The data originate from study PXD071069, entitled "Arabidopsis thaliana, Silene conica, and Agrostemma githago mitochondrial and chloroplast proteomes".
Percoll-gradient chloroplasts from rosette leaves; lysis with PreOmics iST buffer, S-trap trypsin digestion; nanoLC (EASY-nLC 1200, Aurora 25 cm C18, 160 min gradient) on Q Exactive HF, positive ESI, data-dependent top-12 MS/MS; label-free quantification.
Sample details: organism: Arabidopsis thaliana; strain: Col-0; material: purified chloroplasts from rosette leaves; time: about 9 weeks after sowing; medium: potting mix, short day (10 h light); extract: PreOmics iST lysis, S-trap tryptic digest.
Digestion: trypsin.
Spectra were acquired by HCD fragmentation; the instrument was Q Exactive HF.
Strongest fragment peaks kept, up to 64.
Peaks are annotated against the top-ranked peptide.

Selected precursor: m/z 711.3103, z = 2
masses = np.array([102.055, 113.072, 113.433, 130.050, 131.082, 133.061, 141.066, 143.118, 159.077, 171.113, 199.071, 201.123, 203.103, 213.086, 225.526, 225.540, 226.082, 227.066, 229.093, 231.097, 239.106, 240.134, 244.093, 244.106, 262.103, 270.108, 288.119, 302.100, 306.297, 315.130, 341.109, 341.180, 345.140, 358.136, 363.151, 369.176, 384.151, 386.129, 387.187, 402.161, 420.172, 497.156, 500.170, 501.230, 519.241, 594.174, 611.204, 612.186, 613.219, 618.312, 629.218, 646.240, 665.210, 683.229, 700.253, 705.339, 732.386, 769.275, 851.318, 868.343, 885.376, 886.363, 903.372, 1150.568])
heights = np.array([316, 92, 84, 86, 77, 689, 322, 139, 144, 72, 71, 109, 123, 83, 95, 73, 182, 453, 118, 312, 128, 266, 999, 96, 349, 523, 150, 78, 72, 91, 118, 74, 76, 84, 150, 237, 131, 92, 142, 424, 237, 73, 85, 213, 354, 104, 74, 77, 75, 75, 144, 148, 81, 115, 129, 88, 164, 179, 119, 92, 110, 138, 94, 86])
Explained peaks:
Imm-E	102.055
internal AS-CO	131.082
y1	133.061
internal AS-H2O	141.066
internal AS	159.077
internal TE-CO	203.103
internal TE-H2O	213.086
internal NN	229.093
internal TE	231.097
y2-H2O	244.093
y2	262.103
internal EAS-H2O	270.108
internal EAS	288.119
internal NEA	315.130
y3-H2O	345.140
internal NNE	358.136
y3	363.151
b4-NH3	386.129
internal EASV	387.187
y4-H2O	402.161
y4	420.172
b5-NH3	500.170
y5-H2O	501.230
y5	519.241
y6	618.312
b6-NH3	629.218
b6	646.240
b7-NH3	700.253
y7	705.339
b9-H2O	885.376
b9-NH3	886.363
b9	903.372
Leading candidate: SSNNNEASVVGTEN (prob. 99%)
Formula: C54H88N18O27; Precursor mass error: -0.4 ppm; Bonds covered: 8 of 13; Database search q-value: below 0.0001; Measured neutral mass: 1420.606 Da